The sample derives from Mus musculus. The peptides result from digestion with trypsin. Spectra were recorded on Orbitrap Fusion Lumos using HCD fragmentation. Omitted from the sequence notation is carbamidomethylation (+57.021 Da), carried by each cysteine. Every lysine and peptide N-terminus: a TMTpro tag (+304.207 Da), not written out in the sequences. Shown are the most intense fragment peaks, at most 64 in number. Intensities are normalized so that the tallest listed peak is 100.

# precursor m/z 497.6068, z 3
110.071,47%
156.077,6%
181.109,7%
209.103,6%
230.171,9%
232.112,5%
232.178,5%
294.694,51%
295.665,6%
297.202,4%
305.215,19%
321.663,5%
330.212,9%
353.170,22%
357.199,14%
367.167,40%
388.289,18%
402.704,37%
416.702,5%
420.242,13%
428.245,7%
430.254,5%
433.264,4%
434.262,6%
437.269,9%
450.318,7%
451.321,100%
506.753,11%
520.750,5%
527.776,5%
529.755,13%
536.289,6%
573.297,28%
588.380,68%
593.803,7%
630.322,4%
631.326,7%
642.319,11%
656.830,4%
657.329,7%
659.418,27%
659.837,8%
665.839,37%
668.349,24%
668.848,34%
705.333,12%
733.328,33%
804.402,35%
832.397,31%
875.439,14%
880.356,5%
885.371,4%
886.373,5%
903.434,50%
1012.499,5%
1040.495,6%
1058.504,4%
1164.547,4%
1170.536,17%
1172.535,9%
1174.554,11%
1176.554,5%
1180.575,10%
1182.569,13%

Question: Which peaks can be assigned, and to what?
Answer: 451.321 is y1; 588.380 is y2; 294.694 is y2²⁺; 659.418 is y3; 330.212 is y3²⁺; 536.289 is y6²⁺; 420.242 is b1; 573.297 is b2; 733.328 is b3; 367.167 is b3²⁺; 832.397 is b4; 416.702 is b4²⁺; 903.434 is b5; 1040.495 is b6; 520.750 is b6²⁺; 527.776 is y6-NH3²⁺; 705.333 is a3; 804.402 is a4; 875.439 is a5; 1012.499 is a6; 181.109 is internal AH-CO; 209.103 is internal AH; 110.071 is immonium H; 305.215 is intact tag

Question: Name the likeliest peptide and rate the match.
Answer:
1. DH[Oxidation]CVAHK (0.90)